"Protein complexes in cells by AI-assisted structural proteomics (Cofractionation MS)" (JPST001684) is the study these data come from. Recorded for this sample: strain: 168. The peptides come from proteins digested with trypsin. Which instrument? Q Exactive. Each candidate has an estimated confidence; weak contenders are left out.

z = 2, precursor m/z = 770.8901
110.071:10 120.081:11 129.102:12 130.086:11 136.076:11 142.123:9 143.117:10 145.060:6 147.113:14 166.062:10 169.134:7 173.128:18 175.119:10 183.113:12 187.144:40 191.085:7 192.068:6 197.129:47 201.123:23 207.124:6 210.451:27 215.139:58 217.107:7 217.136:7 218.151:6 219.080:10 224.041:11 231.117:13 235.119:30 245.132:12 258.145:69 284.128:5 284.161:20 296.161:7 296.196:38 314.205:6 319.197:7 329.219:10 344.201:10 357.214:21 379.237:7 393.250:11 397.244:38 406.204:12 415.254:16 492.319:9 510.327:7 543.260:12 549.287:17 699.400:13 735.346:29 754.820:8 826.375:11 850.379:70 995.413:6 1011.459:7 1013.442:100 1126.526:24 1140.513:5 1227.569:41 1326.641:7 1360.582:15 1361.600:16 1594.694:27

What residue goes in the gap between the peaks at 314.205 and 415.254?
Between the peaks lies a gap of 101.049, matching threonine (T), for which the residue mass is 101.048.

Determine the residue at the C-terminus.
Residue: lysine (K).

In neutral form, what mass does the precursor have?
Take the m/z, subtract 1.00728, multiply what remains by 2, and you get 1539.766 Da.

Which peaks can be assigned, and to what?
129.102,y1-H2O
130.086,y1-NH3
136.076,immonium Y
147.113,y1
187.144,a2
197.129,b2-H2O
201.123,y2-NH3
215.139,b2
218.151,y2
296.196,b3-H2O
314.205,b3
319.197,y3
397.244,b4-H2O
415.254,b4
510.327,b5-H2O
549.287,y5
735.346,y7
850.379,y8
1013.442,y9
1126.526,y10
1227.569,y11
1326.641,y12

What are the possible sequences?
{"LTVTLYN[Deamidated]GETETAK": "almost certain"}

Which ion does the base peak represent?
At m/z 1013.442: y9, corresponding to the last 9 residues (YNGETETAK), charge 1+.

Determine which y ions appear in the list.
y1, y2, y3, y5, y7, y8, y9, y10, y11 and y12.